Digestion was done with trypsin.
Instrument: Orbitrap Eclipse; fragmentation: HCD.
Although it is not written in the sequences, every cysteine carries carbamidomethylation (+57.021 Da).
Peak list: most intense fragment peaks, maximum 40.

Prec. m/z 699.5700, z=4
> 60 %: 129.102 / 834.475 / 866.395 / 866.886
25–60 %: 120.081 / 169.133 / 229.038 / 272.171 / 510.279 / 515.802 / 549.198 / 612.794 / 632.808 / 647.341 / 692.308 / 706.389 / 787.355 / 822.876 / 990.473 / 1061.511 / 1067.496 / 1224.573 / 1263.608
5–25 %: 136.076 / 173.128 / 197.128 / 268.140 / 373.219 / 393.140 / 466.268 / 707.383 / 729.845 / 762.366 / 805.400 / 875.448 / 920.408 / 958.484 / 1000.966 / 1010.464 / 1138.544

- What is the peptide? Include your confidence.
  SSM[Oxidation]ASSPISSISADSFYADIDHHTPR (confidence 0.99)

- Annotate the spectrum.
  272.171 y2
373.219 y3
510.279 y4
647.341 y5
762.366 y6
875.448 y7
990.473 y8
1061.511 y9
1224.573 y10
612.794 y10++
729.845 y12++
787.355 y13++
822.876 y14++
866.395 y15++
393.140 b4
1000.966 y18-H2O++
549.198 b6-H2O
120.081 imm F
136.076 imm Y

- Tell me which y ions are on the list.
  y2, y3, y4, y5, y6, y7, y8, y9, y10, y12, y13, y14 and y15.

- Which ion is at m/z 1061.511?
  The ion observed at m/z 1061.511 is y9. It represents the last 9 residues (ADIDHHTPR), charge 1+.

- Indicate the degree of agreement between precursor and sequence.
  Theoretical m/z 699.5699; mass error +0.2 ppm.

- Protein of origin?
  Protein piccolo (PCLO, Q9Y6V0), residues 4019 to 4044.